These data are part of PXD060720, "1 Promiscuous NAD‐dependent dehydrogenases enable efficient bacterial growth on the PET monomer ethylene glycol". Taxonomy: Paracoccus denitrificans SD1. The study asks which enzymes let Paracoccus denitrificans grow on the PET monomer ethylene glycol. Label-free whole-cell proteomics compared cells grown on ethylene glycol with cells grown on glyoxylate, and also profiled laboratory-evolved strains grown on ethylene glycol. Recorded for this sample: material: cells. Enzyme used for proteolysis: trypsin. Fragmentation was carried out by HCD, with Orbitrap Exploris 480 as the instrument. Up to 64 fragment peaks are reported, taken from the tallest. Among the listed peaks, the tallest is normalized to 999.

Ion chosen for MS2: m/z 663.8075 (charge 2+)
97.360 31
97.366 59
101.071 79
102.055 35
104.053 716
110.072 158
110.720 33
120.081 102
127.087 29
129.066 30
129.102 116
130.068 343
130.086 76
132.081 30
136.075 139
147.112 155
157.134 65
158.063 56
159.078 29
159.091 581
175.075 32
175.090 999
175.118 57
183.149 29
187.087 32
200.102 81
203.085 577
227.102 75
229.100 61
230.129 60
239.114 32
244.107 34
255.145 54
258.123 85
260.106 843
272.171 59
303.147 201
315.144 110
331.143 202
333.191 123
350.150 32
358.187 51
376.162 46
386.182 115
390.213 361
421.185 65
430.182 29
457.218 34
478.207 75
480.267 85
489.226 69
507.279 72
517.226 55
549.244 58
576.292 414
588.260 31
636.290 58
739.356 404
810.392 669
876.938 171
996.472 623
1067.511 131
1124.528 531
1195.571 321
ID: MAGAWAYWGWK
Conf.: 99%
Lower-ranked matches: -
Modifications: none
Elemental formula: C66H83N15O13S
Monoisotopic mass: 1325.6015 Da
Backbone bonds with an ion: 10 of 10
Protein: Vitamin B12-dependent ribonucleotide reductase (Pden_1384, A1B1U1)
Location: 113-123
Observed mass: 1325.600 Da
Stretches of unproven order: none
Ions assigned: 101.071 int AG-28, 104.053 M immonium, 129.066 int AG, 129.102 y1-18, 130.086 y1-17, 136.075 Y immonium, 147.112 y1, 159.091 W immonium, 175.090 a2, 200.102 int AGA, 203.085 b2, 230.129 int AW-28, 244.107 int WG, 258.123 int AW, 260.106 b3, 303.147 a4, 315.144 int GAW, 331.143 b4, 333.191 y2, 350.150 int YW, 386.182 int AGAW, 390.213 y3, 421.185 int WAY, 478.207 int AYWG, 489.226 a5, 517.226 b5, 576.292 y4, 588.260 b6, 739.356 y5, 810.392 y6, 996.472 y7, 1067.511 y8, 1124.528 y9, 1195.571 y10